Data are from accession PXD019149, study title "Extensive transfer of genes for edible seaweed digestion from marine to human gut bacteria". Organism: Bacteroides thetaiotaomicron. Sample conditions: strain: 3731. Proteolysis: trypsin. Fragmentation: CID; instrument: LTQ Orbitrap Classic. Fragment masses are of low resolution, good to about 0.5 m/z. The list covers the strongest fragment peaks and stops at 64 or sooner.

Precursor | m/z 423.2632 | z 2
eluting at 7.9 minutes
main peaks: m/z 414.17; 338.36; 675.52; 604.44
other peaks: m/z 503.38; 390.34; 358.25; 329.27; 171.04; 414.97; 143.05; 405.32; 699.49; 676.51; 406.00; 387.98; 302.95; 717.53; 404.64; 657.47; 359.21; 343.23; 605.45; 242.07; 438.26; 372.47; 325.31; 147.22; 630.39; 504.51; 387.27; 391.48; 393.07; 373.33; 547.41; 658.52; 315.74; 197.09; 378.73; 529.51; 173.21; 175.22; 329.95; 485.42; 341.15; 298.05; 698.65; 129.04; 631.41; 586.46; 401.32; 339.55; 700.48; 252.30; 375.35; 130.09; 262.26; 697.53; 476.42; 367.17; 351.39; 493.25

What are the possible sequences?
AVATISRK
Est. probability: 99%

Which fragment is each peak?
{"y1": 147.22, "y3": 390.34, "y4": 503.38, "y5": 604.44, "y5(2+)": 302.95, "y6": 675.52, "y6(2+)": 338.36, "y7(2+)": 387.98, "b2": 171.04, "b3": 242.07, "b4": 343.23, "b7": 699.49, "y6-H2O": 657.47, "y6-H2O(2+)": 329.27, "b4-H2O": 325.31, "b5-H2O": 438.26, "a2": 143.05, "precursor-H2O(2+)": 414.17, "y3 iso1": 391.48, "y4 iso1": 504.51, "y5 iso1": 605.45, "y6 iso1": 676.51, "b7 iso1": 700.48}

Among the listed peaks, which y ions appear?
y1, y3, y4, y5, y6 and y7.

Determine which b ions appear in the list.
b2, b3, b4 and b7.

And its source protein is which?
Large ribosomal subunit protein uL5 (rplE, Q8A488), residues 68 to 75.